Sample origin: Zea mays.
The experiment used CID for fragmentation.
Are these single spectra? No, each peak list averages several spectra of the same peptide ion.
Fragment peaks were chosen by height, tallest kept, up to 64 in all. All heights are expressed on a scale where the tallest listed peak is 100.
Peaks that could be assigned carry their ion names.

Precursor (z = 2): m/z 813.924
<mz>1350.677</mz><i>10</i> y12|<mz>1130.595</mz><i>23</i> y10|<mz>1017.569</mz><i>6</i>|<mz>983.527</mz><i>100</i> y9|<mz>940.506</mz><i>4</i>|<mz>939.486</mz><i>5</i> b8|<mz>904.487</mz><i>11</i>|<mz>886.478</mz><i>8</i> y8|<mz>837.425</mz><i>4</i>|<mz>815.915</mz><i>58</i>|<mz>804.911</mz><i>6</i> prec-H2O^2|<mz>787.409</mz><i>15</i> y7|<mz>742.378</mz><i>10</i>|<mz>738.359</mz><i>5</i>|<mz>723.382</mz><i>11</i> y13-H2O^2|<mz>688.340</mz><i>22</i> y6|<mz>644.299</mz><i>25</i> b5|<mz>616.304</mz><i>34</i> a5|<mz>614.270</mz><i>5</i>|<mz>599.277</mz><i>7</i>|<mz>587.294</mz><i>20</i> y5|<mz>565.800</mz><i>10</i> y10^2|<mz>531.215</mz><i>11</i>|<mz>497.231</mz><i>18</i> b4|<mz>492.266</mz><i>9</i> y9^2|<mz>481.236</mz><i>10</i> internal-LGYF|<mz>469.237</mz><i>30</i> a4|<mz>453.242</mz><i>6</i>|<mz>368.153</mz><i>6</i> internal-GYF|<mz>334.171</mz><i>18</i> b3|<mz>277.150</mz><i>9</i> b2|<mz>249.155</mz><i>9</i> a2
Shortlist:
  YLGYFPVVTPDEVK (0.99)
Modified residues: none
Calculated monoisotopic mass: 1625.8341 Da
Bonds covered: 8 of 13
Order not shown by the fragments: Y1-L2, P10-K14